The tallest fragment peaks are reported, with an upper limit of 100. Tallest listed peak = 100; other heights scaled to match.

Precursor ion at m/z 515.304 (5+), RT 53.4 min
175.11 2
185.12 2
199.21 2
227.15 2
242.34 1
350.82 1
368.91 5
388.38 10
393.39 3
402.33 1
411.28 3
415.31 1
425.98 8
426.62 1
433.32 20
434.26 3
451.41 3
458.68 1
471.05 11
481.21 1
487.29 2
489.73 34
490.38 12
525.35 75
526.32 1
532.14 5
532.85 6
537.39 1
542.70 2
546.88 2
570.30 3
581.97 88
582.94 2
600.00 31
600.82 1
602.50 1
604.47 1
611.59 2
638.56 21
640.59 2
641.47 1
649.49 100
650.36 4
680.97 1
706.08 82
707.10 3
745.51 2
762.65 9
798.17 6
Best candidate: (itraq8)-EVPRAPEDVILALEERK(itraq8)
P(correct): 99%
Also possible: none close
Modified residues: an iTRAQ 8-plex tag on the N-terminus and an iTRAQ 8-plex tag on K17
Elemental formula: C100[13C]14H194N30[15N]2O34
Calculated monoisotopic mass: 2571.4846 Da
Explained intensity: 81%
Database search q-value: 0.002
Source protein: U6 small nuclear RNA (adenine-(43)-N(6))-methyltransferase (Mettl16, D3Z9M1)
Observed mass: 2571.484 Da
Labelled peaks: {"b(9)++": 649.49, "y(7)++": 581.97, "b(10)++": 706.08, "y(6)++": 525.35, "y(5)++": 489.73, "b(8)++": 600.00, "y(8)++": 638.56, "y(1)-H2O or y(4)++": 433.32, "b(11)++": 762.65, "b(12)++": 798.17, "y(3)++": 368.91, "y(1)": 451.41}

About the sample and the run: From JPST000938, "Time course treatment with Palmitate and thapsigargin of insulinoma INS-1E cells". Material from Rattus rattus was analysed. Conditions of this sample: material: INS-1E insulinoma cells; strain: INS-1E. The digest was prepared with trypsin. Recorded with CID fragmentation (instrument: LTQ Orbitrap Velos). Fragment m/z values are accurate only to about 0.5.